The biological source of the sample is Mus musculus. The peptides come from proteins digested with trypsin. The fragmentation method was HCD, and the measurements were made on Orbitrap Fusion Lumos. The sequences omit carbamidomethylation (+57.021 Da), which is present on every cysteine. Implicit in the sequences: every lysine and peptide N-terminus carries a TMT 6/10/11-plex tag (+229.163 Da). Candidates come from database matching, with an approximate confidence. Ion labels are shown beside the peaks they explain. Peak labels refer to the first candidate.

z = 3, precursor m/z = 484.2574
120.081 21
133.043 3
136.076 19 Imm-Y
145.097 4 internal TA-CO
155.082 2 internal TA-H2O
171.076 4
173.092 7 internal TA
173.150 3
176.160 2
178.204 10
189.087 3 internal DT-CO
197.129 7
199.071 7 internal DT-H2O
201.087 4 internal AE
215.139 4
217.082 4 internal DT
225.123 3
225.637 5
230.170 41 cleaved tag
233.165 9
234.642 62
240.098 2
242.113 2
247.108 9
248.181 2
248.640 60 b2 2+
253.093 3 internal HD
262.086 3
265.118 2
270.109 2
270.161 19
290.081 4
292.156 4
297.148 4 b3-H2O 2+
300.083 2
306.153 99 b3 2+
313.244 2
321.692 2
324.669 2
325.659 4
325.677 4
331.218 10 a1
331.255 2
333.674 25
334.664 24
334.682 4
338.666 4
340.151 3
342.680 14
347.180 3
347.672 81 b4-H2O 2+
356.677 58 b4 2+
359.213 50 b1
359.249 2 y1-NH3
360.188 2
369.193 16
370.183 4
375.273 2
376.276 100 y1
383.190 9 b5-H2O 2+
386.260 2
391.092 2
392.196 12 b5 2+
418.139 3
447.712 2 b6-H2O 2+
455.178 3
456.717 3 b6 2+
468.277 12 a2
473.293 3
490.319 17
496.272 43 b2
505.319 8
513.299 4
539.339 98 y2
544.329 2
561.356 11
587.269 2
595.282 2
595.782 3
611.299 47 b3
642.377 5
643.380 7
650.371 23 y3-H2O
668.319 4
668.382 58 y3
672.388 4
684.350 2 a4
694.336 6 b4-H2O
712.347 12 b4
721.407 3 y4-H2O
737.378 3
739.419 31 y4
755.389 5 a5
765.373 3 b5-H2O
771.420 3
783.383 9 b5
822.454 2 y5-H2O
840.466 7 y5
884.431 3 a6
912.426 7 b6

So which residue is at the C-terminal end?
Lysine (K).

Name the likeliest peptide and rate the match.
1) EHDTAEYK [99%]

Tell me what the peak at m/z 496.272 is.
The ion b2 accounts for m/z 496.272: the first 2 residues (EH), charge 1+.

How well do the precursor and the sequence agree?
The calculated m/z is 484.2575, so the error is -0.1 ppm.

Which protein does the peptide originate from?
Tyrosine-protein phosphatase non-receptor type 6 (Ptpn6, P29351), residues 384 to 391.

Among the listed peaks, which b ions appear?
b1, b2, b3, b4, b5 and b6.